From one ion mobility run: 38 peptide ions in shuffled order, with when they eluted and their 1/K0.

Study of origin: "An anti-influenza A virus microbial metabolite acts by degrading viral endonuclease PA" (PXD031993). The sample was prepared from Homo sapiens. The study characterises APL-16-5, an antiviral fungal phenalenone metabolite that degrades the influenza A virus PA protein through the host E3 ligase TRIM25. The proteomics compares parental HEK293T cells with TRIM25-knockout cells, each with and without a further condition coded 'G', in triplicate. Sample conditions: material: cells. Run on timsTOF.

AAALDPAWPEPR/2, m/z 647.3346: 47.7 min, 1/K0 0.951
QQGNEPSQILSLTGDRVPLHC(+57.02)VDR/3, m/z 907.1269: 53.5 min, 1/K0 1.119
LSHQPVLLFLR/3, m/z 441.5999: 60.4 min, 1/K0 0.783
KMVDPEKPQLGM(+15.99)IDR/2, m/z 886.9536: 25.5 min, 1/K0 1.119
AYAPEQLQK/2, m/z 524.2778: 17.6 min, 1/K0 0.872
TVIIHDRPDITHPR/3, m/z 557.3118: 18.5 min, 1/K0 0.838
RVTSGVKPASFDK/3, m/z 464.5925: 10.0 min, 1/K0 0.811
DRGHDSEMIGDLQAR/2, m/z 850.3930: 24.6 min, 1/K0 1.079
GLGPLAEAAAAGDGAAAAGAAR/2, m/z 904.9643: 51.4 min, 1/K0 1.122
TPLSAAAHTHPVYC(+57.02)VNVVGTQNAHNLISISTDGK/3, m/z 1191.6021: 53.0 min, 1/K0 1.194
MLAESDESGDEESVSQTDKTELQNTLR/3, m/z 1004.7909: 40.4 min, 1/K0 1.067
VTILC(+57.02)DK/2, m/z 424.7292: 22.5 min, 1/K0 0.779
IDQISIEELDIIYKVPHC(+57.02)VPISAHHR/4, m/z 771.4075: 68.8 min, 1/K0 1.022
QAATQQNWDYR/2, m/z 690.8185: 21.5 min, 1/K0 0.970
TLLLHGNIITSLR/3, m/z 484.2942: 57.2 min, 1/K0 0.839
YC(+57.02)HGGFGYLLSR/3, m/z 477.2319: 45.0 min, 1/K0 0.771
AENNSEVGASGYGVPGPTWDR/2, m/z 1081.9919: 47.3 min, 1/K0 1.213
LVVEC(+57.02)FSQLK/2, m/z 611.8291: 50.6 min, 1/K0 0.944
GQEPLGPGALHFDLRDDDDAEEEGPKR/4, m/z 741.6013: 48.5 min, 1/K0 0.942
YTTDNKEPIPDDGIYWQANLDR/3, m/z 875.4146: 56.9 min, 1/K0 0.963
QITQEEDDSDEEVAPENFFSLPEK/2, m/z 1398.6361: 71.7 min, 1/K0 1.344
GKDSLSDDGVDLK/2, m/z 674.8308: 22.0 min, 1/K0 0.985
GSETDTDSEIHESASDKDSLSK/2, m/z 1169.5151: 12.6 min, 1/K0 1.257
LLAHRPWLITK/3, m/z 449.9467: 33.5 min, 1/K0 0.780
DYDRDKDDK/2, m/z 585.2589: 4.0 min, 1/K0 0.877
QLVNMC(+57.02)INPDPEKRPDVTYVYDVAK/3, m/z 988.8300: 57.8 min, 1/K0 1.061
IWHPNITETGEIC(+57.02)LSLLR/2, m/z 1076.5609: 75.2 min, 1/K0 1.234
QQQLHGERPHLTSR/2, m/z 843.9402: 7.6 min, 1/K0 1.097
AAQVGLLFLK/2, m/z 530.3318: 67.4 min, 1/K0 0.902
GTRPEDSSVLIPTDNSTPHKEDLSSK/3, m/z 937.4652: 26.5 min, 1/K0 1.021
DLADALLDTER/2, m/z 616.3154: 62.2 min, 1/K0 0.911
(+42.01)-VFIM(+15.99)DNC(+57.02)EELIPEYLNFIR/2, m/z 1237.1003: 81.7 min, 1/K0 1.324
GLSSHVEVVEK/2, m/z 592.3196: 17.0 min, 1/K0 0.967
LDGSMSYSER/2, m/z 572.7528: 17.2 min, 1/K0 0.895
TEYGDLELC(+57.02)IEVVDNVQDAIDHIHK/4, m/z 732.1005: 85.4 min, 1/K0 0.927
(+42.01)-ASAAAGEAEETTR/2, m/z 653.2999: 21.7 min, 1/K0 0.984
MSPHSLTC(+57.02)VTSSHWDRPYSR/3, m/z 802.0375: 31.6 min, 1/K0 0.998
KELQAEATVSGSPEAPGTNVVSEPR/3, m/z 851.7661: 33.2 min, 1/K0 0.967